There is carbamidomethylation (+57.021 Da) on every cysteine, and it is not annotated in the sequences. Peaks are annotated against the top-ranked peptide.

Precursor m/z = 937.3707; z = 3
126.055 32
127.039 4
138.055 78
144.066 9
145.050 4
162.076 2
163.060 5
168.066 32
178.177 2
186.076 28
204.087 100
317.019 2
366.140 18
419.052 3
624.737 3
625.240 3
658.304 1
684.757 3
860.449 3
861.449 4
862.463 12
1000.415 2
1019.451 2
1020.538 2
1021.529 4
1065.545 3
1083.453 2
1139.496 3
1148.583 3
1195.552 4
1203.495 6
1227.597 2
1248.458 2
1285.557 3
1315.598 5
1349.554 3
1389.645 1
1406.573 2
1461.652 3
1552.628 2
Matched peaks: none
Assignment: no peptide assigned

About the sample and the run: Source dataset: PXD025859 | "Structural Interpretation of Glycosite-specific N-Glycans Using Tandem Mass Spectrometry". Sample conditions: organism: Mus musculus; material: brain; treatment: sialidase. The protease here was trypsin. The instrument in this experiment was Orbitrap Fusion Lumos; ions were fragmented by HCD.